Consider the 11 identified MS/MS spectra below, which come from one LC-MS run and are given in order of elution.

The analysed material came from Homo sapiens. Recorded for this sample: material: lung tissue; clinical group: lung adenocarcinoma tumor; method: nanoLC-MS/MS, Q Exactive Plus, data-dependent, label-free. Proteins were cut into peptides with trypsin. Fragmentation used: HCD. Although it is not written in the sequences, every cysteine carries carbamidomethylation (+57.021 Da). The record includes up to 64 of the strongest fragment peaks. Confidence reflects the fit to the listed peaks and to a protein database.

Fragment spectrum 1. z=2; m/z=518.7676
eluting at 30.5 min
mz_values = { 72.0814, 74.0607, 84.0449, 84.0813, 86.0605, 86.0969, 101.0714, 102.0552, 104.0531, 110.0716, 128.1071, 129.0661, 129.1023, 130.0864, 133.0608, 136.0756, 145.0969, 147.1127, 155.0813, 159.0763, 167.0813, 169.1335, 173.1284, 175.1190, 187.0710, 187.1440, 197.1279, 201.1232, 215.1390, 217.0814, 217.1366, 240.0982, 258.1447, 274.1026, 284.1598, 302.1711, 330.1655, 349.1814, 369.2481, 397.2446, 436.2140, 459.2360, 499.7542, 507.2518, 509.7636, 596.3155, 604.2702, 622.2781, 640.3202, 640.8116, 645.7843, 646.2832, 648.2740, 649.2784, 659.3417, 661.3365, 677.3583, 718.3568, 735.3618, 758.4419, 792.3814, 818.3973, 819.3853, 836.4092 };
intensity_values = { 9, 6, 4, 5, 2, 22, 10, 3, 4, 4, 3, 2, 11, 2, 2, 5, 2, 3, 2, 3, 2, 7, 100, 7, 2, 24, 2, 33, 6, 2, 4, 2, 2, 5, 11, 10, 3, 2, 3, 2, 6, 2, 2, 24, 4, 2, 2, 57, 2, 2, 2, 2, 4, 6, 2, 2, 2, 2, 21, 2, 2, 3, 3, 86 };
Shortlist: {"TVTIN[Deamidated]ASSSR": 0.99}
Backbone bonds with an ion: 7 of 9
Order not shown by the fragments: T1-V2
Peak labels:
ion	m/z
y1	175.1190
y3	349.1814
y4	436.2140
y5	507.2518
y6	622.2781
y7	735.3618
y8	836.4092
b2	201.1232
b3	302.1711
y6-H2O	604.2702
y8-H2O	818.3973
y8-NH3	819.3853
y9-H2O^2+	459.2360
b3-H2O	284.1598
b4-H2O	397.2446
a1	74.0607
a2	173.1284
parent-H2O^2+	509.7636
internal AS	159.0763
internal N[Deamidated]A	187.0710
internal TI-CO	187.1440
internal TI-H2O	197.1279
internal TI	215.1390
internal N[Deamidated]AS	274.1026
internal TIN[Deamidated]	330.1655
imm. V	72.0814
imm. L/I	86.0969

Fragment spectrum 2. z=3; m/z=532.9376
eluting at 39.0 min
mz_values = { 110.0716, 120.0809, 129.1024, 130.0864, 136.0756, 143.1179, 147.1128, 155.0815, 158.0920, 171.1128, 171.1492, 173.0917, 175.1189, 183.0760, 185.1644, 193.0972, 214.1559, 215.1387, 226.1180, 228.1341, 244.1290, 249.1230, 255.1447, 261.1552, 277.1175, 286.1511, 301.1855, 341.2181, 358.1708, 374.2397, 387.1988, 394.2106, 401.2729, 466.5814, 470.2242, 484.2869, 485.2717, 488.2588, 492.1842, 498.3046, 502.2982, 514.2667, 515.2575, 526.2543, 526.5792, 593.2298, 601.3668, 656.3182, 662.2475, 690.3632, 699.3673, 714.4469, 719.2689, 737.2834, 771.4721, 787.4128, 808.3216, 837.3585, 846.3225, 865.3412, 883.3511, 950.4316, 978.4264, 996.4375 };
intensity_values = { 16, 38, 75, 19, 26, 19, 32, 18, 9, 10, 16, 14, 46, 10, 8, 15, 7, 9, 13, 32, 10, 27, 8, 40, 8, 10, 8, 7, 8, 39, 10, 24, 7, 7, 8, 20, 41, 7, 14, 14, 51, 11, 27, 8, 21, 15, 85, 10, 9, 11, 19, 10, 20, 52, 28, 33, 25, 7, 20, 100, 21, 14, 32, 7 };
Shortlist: {"EAGN[Deamidated]HTSGAGLVQINK": 0.90}
Backbone bonds with an ion: 7 of 15
Order not shown by the fragments: E1-A9
Peak labels:
ion	m/z
y1	147.1128
y2	261.1552
y3	374.2397
y4	502.2982
y5	601.3668
y5^2+	301.1855
y6	714.4469
y7	771.4721
b10	883.3511
b11	996.4375
y1-H2O	129.1024
y1-NH3	130.0864
y2-NH3	244.1290
y4-H2O	484.2869
y4-NH3	485.2717
b2-H2O	183.0760
b5-H2O	492.1842
b6-H2O	593.2298
b8-H2O	737.2834
b9-H2O	808.3216
b10-H2O	865.3412
b11-H2O	978.4264
a2	173.0917
internal GL-CO	143.1179
internal GL	171.1128
internal VQ	228.1341
internal LVQ	341.2181
imm. H	110.0716

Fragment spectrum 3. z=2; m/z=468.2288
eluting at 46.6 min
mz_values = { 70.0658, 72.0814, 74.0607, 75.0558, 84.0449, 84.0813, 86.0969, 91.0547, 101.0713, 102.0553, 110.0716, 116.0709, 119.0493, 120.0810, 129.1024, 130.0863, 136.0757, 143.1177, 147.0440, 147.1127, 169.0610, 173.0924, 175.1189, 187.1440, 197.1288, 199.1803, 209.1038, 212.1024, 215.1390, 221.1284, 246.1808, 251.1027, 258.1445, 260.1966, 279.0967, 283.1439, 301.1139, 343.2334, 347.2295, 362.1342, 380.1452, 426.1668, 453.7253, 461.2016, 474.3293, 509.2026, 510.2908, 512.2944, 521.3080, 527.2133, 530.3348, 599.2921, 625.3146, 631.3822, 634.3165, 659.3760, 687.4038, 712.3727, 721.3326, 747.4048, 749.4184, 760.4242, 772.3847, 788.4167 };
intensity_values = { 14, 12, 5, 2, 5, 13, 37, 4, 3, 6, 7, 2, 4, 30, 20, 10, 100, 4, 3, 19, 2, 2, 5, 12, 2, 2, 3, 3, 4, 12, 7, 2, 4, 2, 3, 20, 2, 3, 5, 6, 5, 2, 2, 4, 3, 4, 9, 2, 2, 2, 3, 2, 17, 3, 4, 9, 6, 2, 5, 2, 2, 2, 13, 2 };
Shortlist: {"YFN[Deamidated]YTVK": 0.99}
Backbone bonds with an ion: 6 of 6
Order not shown by the fragments: none
Peak labels:
ion	m/z
y1	147.1127
y2	246.1808
y3	347.2295
y4	510.2908
y5	625.3146
y6	772.3847
b3	426.1668
y1-H2O	129.1024
y1-NH3	130.0863
a2	283.1439
internal N[Deamidated]Y-CO	251.1027
internal N[Deamidated]Y	279.0967
internal N[Deamidated]YT-H2O	362.1342
internal N[Deamidated]YT	380.1452
internal FN[Deamidated]YT	527.2133
imm. V	72.0814
imm. T	74.0607
imm. K-NH3	84.0813
imm. F	120.0810
imm. Y	136.0757

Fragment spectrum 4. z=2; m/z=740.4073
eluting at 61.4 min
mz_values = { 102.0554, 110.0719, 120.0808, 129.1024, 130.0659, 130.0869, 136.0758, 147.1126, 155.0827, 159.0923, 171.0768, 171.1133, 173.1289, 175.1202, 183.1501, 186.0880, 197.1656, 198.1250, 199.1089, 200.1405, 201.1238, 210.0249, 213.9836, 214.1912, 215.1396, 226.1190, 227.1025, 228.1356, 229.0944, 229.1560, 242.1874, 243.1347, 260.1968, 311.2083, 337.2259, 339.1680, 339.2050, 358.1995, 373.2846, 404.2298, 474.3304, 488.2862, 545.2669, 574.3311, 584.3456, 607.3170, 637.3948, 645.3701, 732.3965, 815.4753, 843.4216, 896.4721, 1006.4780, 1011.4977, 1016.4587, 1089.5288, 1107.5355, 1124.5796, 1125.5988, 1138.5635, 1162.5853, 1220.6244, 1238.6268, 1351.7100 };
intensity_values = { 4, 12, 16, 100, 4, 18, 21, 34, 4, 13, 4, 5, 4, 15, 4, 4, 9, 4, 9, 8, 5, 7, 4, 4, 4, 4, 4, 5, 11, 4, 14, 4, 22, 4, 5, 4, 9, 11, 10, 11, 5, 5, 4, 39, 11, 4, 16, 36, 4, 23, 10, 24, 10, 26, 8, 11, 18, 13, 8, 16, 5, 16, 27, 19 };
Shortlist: {"KLNLDGSN[Deamidated]YTLLK": 0.99}
Backbone bonds with an ion: 10 of 12
Order not shown by the fragments: G6-N8
Peak labels:
ion	m/z
y1	147.1126
y2	260.1968
y3	373.2846
y4	474.3304
y5	637.3948
y8	896.4721
y9	1011.4977
y10	1124.5796
y11	1238.6268
y12	1351.7100
b2	242.1874
b5	584.3456
b8	843.4216
b9	1006.4780
b10	1107.5355
b11	1220.6244
y1-H2O	129.1024
y1-NH3	130.0869
b3-NH3	339.2050
b10-H2O	1089.5288
b10-H2O^2+	545.2669
a2	214.1912
internal LN-CO	200.1405
internal TL	215.1396
internal LN	228.1356
imm. Y	136.0758

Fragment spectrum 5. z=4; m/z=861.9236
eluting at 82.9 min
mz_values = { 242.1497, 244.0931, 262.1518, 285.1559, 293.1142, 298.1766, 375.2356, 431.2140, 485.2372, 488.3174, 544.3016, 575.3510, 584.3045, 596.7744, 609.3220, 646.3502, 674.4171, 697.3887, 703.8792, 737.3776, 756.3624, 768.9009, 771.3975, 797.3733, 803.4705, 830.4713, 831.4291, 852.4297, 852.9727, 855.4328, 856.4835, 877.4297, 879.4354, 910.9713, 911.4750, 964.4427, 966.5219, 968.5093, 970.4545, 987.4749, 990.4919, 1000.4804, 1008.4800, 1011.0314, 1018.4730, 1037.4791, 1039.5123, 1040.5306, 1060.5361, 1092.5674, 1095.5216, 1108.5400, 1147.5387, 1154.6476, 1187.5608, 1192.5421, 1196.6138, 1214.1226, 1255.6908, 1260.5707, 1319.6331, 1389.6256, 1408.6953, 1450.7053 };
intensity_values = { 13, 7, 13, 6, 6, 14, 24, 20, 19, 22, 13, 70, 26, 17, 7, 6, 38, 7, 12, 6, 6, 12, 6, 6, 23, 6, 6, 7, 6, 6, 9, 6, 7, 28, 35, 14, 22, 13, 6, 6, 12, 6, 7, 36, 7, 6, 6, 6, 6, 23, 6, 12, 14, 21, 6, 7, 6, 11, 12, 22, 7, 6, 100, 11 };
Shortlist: {"TTIDLTEDENQYSIGNLKPDTEYEVSLISR as its M+1 isotope": 0.90}
Backbone bonds with an ion: 18 of 29
Order not shown by the fragments: T1-D4, T6-D8, S13-I14, G15-L17, P19-D20, T21-E22, S29-R30
Peak labels:
ion	m/z
y2	262.1518
y3	375.2356
y4	488.3174
y5	575.3510
y6	674.4171
y7	803.4705
y8	966.5219
y10	1196.6138
y12	1408.6953
y13^2+	768.9009
y16^2+	910.9713
y18^2+	1011.0314
y19^2+	1092.5674
y20^3+	771.3975
y22^3+	852.4297
y25^2+	1450.7053
b4	431.2140
b5	544.3016
b9	1018.4730
b11	1260.5707
b3-H2O	298.1766
internal EN	244.0931
internal IGN	285.1559
internal EY	293.1142
y16^2+ iso1	911.4750

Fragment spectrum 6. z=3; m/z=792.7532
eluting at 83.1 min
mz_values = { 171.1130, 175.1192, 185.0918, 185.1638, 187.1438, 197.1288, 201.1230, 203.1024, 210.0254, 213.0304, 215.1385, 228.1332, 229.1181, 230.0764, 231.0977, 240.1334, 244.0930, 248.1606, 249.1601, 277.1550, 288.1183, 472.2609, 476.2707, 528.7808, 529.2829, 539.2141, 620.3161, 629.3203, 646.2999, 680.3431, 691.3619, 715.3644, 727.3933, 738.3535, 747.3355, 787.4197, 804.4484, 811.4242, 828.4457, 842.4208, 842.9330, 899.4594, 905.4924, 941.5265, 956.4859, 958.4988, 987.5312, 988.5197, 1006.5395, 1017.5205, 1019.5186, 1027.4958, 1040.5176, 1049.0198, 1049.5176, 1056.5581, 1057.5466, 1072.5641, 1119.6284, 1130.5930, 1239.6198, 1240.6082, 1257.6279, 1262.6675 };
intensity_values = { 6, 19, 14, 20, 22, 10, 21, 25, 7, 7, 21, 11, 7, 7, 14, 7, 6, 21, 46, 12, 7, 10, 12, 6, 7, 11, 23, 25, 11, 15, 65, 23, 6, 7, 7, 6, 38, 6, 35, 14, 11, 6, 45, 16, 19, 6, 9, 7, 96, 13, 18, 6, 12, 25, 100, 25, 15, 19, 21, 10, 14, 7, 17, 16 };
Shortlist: {"ITEKQDILN[Deamidated]NSLTTLSQDITK": 0.99}
Backbone bonds with an ion: 12 of 20
Order not shown by the fragments: I1-T2, E3-D6, N10-S11, S16-Q17, D18-I19, T20-K21
Peak labels:
ion	m/z
y2	248.1606
y4	476.2707
y6	691.3619
y7	804.4484
y8	905.4924
y9	1006.5395
y10	1119.6284
b2	215.1385
b6	715.3644
b7	828.4457
b8	941.5265
b9	1056.5581
b9^2+	528.7808
b11	1257.6279
b11^2+	629.3203
y7-NH3	787.4197
y19-H2O^2+	1072.5641
b2-H2O	197.1288
b7-NH3	811.4242
b11-H2O	1239.6198
b11-NH3	1240.6082
b11-H2O^2+	620.3161
a2	187.1438
internal TT-H2O	185.0918
internal SL	201.1230
internal TT	203.1024
internal DI	229.1181
internal N[Deamidated]N	230.0764
internal TE	231.0977
internal QD	244.0930
b9^2+ iso1	529.2829

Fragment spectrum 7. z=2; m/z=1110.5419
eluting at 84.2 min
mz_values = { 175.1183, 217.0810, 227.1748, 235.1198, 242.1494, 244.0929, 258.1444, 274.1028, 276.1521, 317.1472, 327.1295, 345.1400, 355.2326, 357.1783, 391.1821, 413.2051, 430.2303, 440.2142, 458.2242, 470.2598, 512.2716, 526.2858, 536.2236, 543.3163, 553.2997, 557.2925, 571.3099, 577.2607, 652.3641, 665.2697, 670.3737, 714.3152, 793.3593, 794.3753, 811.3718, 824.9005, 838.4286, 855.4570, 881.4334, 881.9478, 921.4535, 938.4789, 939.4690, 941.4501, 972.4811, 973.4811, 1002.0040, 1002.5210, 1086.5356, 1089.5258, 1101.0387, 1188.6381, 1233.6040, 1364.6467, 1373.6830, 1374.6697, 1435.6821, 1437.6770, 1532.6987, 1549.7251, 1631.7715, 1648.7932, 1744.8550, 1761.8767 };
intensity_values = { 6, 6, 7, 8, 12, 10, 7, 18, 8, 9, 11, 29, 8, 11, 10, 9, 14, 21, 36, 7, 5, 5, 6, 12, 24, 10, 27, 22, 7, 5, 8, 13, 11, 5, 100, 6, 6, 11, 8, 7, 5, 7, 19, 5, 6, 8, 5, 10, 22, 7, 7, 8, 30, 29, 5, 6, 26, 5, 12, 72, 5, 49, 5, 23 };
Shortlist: {"TDGALLVNAMFFKPHWDEK as its M+1 isotope": 0.90}
Backbone bonds with an ion: 16 of 18
Order not shown by the fragments: T1-D2, E18-K19
Peak labels:
ion	m/z
y2	276.1521
y3	391.1821
y4	577.2607
y5	714.3152
y6	811.3718
y7	939.4690
y8	1086.5356
y9	1233.6040
y10	1364.6467
y11	1435.6821
y12	1549.7251
y13	1648.7932
y13^2+	824.9005
y14	1761.8767
y14^2+	881.4334
y17^2+	1002.0040
b2	217.0810
b3	274.1028
b4	345.1400
b5	458.2242
b6	571.3099
b7	670.3737
b9	855.4570
b17^2+	972.4811
y2-H2O	258.1444
y6-H2O	793.3593
y7-H2O	921.4535
y12-NH3	1532.6987
y13-NH3	1631.7715
y14-NH3	1744.8550
b4-H2O	327.1295
b5-H2O	440.2142
b6-H2O	553.2997
b7-H2O	652.3641
b9-NH3	838.4286
a4	317.1472
a5	430.2303
a6	543.3163
parent-H2O^2+	1101.0387
internal LL	227.1748
internal PH	235.1198
internal GAL	242.1494
internal DGA	244.0929
internal GALL	355.2326
internal DGAL	357.1783
internal PHWD	536.2236
internal PHWDE	665.2697

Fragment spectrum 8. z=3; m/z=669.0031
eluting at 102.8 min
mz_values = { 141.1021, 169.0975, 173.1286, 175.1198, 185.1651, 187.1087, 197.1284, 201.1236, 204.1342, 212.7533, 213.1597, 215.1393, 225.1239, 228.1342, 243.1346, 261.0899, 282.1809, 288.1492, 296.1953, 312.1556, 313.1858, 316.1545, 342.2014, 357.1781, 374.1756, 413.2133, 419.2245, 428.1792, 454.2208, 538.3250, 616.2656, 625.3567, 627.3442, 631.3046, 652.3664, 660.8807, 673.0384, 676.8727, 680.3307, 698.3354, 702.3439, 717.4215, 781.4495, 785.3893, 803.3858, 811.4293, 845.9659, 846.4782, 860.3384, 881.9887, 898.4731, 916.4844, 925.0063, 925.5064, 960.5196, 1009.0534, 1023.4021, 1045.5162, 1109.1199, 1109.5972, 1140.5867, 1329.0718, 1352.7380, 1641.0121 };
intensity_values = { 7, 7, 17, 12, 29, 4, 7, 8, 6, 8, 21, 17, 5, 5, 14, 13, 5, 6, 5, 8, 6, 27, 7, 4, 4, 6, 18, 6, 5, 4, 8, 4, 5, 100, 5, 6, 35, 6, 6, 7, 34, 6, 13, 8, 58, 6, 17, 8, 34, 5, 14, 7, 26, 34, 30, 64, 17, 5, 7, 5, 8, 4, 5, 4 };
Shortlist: {"GTSLENLIMEITAPDSQGK as its M+1 isotope": 0.90}
Backbone bonds with an ion: 7 of 18
Order not shown by the fragments: G1-M9, P14-D15, S16-Q17, G18-K19
Peak labels:
ion	m/z
y2	204.1342
y4	419.2245
y6	631.3046
y6^2+	316.1545
y7	702.3439
y8	803.3858
y9	916.4844
y10	1045.5162
y2-NH3	187.1087
y8-H2O	785.3893
y9-H2O	898.4731
b7-NH3	698.3354
b8-NH3	811.4293
internal LEN	357.1781
internal IME	374.1756
internal PDSQ	428.1792

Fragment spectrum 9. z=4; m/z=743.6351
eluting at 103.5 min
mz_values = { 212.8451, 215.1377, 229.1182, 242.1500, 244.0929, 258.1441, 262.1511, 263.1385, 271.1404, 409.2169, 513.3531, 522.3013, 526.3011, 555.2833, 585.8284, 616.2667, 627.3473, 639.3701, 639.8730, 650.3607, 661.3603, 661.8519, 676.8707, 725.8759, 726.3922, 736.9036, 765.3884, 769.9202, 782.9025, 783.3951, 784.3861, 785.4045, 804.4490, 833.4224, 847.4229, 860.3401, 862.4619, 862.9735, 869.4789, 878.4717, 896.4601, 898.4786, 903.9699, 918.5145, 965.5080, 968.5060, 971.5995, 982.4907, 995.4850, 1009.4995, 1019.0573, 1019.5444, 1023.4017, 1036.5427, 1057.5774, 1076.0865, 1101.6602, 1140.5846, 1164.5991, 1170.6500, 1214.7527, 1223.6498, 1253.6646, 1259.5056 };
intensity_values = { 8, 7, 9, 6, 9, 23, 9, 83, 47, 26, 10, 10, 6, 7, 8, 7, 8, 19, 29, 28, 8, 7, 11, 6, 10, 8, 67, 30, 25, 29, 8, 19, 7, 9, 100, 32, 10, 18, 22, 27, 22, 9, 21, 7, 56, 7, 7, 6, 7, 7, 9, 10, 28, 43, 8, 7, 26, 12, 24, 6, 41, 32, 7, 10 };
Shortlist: {"LETADKQSVHIVENEIQASIDQIFSR as its M+1 isotope": 0.90}
Backbone bonds with an ion: 14 of 25
Order not shown by the fragments: L1-H10, I11-V12, S25-R26
Peak labels:
ion	m/z
y2	262.1511
y3	409.2169
y4	522.3013
y5	650.3607
y6	765.3884
y7	878.4717
y8	965.5080
y9	1036.5427
y10	1164.5991
b10^2+	555.2833
b12^2+	661.3603
b13^2+	725.8759
b14^2+	782.9025
b15^2+	847.4229
b16^2+	903.9699
a2	215.1377

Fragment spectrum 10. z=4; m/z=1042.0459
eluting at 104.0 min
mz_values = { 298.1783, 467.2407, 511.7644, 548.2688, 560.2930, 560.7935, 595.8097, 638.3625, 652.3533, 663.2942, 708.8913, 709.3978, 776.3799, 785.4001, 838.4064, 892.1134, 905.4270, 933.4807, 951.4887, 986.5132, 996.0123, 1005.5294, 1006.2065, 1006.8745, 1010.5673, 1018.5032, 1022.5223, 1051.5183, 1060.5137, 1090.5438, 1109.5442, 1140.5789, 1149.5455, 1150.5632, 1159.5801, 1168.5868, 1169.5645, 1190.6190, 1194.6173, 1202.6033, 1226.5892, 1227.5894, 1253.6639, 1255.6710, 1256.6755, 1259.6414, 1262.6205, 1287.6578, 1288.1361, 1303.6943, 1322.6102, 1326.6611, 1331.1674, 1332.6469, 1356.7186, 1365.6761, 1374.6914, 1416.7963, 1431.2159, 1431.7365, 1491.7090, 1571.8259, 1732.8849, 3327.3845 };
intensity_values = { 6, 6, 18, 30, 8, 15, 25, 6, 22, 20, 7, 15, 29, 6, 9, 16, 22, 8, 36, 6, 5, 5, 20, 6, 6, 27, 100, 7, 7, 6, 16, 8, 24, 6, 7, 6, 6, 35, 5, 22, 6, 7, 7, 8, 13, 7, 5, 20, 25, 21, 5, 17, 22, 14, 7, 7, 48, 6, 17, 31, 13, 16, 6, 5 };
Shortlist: {"AVDHINSTIAPALISSGLSVVEQEKLDNLMLELDGTENK as its M+1 isotope": 0.90}
Backbone bonds with an ion: 20 of 38
Order not shown by the fragments: A1-T8, G17-L18, S19-V20, V21-E24, K25-L26, D27-N28, G35-K39
Peak labels:
ion	m/z
y5	548.2688
y6	663.2942
y7	776.3799
y8	905.4270
y9	1018.5032
y10	1149.5455
y11	1262.6205
y13	1491.7090
y15	1732.8849
y19^2+	1109.5442
y21^2+	1202.6033
y23^2+	1287.6578
y24^2+	1331.1674
y25^2+	1374.6914
y26^2+	1431.2159
y29^2+	1571.8259
b8	838.4064
b9	951.4887
b10	1022.5223
b10^2+	511.7644
b11^2+	560.2930
b12	1190.6190
b12^2+	595.8097
b13	1303.6943
b13^2+	652.3533
b14	1416.7963
b14^2+	708.8913
y18-NH3^2+	1051.5183
y20-NH3^2+	1150.5632
y25-H2O^2+	1365.6761
b9-H2O	933.4807
b9-H2O^2+	467.2407
b11^2+ iso1	560.7935
b14^2+ iso1	709.3978

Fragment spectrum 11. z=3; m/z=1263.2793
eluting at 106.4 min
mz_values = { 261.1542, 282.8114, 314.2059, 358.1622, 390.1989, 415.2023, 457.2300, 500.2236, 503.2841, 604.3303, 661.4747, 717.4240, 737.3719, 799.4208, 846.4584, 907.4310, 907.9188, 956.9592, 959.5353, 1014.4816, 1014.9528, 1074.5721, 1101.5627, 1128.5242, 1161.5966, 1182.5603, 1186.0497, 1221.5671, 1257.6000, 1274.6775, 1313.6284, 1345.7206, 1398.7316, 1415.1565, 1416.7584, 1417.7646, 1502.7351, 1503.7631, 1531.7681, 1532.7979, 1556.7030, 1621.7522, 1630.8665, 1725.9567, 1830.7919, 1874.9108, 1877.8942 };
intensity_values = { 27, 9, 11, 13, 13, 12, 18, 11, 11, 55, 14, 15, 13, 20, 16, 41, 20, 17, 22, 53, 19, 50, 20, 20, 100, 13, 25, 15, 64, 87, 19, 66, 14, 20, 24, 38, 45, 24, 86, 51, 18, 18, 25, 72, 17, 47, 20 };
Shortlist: {"LSIMTSENHLNNSDKEVDEVDAALSDLEITLEGGK as its M+1 isotope": 0.90}
Backbone bonds with an ion: 19 of 34
Order not shown by the fragments: L1-I3, M4-D14, K15-E16, G33-K35
Peak labels:
ion	m/z
y3	261.1542
y4	390.1989
y5	503.2841
y6	604.3303
y7	717.4240
y8	846.4584
y9	959.5353
y10	1074.5721
y11	1161.5966
y12	1274.6775
y13	1345.7206
y14	1416.7584
y15	1531.7681
y16	1630.8665
y18	1874.9108
b3	314.2059
b14	1556.7030
b16^2+	907.4310
b17^2+	956.9592
b18^2+	1014.4816
b20^2+	1128.5242
b21^2+	1186.0497
b22^2+	1221.5671
b24^2+	1313.6284
y14-H2O	1398.7316
internal DLE	358.1622
y14 iso1	1417.7646